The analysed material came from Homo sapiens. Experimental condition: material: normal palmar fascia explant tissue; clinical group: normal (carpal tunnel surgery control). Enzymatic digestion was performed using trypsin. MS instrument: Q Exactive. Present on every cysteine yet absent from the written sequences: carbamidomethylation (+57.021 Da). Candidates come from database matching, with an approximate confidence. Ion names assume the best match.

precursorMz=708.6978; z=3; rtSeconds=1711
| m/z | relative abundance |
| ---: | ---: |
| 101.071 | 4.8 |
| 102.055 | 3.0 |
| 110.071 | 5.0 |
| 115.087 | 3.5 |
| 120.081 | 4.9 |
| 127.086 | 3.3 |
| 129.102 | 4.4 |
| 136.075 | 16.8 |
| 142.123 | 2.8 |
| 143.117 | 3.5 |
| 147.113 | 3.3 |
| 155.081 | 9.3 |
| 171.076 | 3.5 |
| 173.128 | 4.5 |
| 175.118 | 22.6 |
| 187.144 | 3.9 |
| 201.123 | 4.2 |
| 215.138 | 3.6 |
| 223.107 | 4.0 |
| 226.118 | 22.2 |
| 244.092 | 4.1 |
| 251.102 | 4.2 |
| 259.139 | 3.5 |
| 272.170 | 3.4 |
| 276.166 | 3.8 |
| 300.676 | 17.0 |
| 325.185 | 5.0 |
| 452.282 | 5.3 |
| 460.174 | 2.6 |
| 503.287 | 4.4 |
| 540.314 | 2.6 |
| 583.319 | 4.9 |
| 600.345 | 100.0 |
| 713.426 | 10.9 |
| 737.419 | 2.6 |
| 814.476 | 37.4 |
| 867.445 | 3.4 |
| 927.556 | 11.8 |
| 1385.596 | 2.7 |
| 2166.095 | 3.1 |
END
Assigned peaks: [(175.118, "y1"), (276.166, "y2"), (503.287, "y4"), (600.345, "y5"), (300.676, "y5^2"), (713.426, "y6"), (814.476, "y7"), (927.556, "y8"), (251.102, "b2"), (259.139, "y2-NH3"), (583.319, "y5-NH3"), (223.107, "a2"), (173.128, "int SI-CO"), (187.144, "int LT-CO"), (201.123, "int SI"), (215.138, "int LT"), (226.118, "int PQ"), (244.092, "int EN"), (325.185, "int PQV"), (101.071, "imm(Q)"), (102.055, "imm(E)"), (136.075, "imm(Y)")]
Interpretation: YSIENTDSSSLLTIPQVTR [90%]
Formula: C91H150N24O34
Calculated mass: 2123.0746 Da
Error: -1.4 ppm
Matched intensity: 81%
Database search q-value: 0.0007
Stretches of unproven order: Y1-S2, I3-L11, Q16-V17